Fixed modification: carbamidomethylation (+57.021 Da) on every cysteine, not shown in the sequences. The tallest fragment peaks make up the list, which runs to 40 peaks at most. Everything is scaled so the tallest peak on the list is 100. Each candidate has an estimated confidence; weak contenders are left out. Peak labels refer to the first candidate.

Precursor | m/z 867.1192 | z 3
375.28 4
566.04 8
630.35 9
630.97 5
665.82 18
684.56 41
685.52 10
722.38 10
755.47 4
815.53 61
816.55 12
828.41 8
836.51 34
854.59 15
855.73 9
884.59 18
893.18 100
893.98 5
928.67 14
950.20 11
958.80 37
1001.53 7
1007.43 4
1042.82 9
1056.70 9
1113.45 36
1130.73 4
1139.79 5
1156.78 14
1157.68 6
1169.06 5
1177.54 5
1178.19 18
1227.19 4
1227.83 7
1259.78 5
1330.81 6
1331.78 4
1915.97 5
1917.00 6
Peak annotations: 375.28 (y3), 566.04 (b10^2), 630.35 (b11^2), 665.82 (b12^2), 684.56 (y6), 685.52 (y6 13C), 722.38 (b13^2), 755.47 (b7), 815.53 (y7), 816.55 (y7 13C), 836.51 (b15^2 or b8-H2O), 854.59 (b8), 855.73 (b8 13C), 893.18 (b16^2), 928.67 (y8), 958.80 (b17^2), 1001.53 (b9), 1007.43 (b18^2), 1042.82 (y9), 1056.70 (b19^2), 1113.45 (b20^2), 1130.73 (b10), 1139.79 (y10-NH3), 1156.78 (y10), 1157.68 (y10 13C), 1177.54 (b21^2), 1227.19 (b22^2), 1259.78 (b11), 1330.81 (b12), 1331.78 (b12 13C), 1915.97 (b17), 1917.00 (b17 13C)
Putative peptide: (+26)-SGRDALEVFEEAINNIMPVLEVK - 50%

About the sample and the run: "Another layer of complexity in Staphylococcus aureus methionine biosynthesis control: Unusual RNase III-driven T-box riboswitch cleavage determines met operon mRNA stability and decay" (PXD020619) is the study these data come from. Source species: Staphylococcus aureus subsp. aureus str. Newman. The sample: strain: Newman; material: cells; medium: chemically defined medium without methionine; treatment: methionine addition after methionine deprivation; dose: 10 mM methionine. enzyme=trypsin. Fragments were measured at unit resolution, so match them within 0.5 m/z.